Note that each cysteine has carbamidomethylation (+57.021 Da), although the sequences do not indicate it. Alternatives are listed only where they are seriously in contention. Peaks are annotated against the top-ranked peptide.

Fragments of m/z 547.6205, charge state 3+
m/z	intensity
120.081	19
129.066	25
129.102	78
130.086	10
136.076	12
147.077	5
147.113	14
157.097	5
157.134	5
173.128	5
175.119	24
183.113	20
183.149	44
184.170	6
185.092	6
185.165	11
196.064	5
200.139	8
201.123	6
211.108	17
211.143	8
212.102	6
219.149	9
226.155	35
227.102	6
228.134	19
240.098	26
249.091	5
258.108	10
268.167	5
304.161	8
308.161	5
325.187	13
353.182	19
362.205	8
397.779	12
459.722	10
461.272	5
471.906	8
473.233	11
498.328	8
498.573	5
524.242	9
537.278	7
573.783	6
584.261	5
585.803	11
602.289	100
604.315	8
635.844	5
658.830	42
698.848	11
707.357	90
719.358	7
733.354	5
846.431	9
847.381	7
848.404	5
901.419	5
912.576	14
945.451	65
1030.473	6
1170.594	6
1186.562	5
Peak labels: {"175.119": "y1 +R", "459.722": "y7++", "524.242": "y8++ +E", "573.783": "y9++ +V", "602.289": "y10++ +G", "658.830": "y11++ +I", "707.357": "y12++ +P", "471.906": "y12+++", "228.134": "b2 +LN", "325.187": "b3 +P", "901.419": "y7-NH3", "698.848": "y12-NH3++", "211.108": "b2-NH3", "308.161": "b3-NH3", "200.139": "a2", "268.167": "PIG internal"}
Possible peptides:
1. LNPIGVENTEENRR, 0.90
Molecular formula: C67H113N23O25
Calculated monoisotopic mass: 1639.8278 Da
Explained intensity: 38%
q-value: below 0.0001
Order not shown by the fragments: L1-N2, N8-R13
Another precursor seems to contribute: EQIVPKPEEEVSQK (3+), giving y1 147.113, b2 258.108, y3 362.205, y4 461.272, y6 719.358, y7 848.404, y8 945.451, y10 1170.594

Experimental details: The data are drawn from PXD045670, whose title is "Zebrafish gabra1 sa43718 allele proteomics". Sample organism: Danio rerio. Recorded for this sample: material: whole brain homogenate. Proteolysis: trypsin. Instrument used: Q Exactive.